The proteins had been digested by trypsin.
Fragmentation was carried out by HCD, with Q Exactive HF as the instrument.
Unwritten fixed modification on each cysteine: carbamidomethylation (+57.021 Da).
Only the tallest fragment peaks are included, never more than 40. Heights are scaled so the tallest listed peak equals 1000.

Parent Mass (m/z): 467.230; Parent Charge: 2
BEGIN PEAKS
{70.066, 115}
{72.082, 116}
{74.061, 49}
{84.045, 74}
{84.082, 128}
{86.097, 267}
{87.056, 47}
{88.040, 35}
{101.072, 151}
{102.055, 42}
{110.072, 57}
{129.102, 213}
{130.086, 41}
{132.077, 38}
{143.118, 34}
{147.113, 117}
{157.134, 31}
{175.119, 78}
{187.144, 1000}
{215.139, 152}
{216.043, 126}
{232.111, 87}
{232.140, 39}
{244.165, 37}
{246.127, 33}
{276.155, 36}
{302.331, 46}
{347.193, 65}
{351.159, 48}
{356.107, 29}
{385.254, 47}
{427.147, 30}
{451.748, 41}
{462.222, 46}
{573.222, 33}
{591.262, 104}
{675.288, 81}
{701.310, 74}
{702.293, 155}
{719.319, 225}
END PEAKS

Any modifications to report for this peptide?
Modifications to report: none.

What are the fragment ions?
mz,ion
147.113,y1 +K
276.155,y2 +E
347.193,y3 +A
462.222,y4 +D
591.262,y5 +E
719.319,y6 +Q
215.139,b2 +TL
129.102,y1-H2O
130.086,y1-NH3
701.310,y6-H2O
702.293,y6-NH3
351.159,y6-H2O 2+
74.061,a1
187.144,a2
84.045,E-H2O immonium
84.082,K-NH3 immonium
86.097,L/I immonium
88.040,D immonium
101.072,Q immonium
102.055,E immonium

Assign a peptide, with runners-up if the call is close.
TLQEDAEK (0.99)

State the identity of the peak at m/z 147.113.
Ion y1 is the peak at m/z 147.113: the last residue (K), charge 1+.

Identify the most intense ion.
The signal at m/z 187.144 corresponds to a2, namely the first 2 residues (TL), charge 1+, minus CO.

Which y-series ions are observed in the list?
y1, y2, y3, y4, y5 and y6.

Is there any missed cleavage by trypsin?
No, none.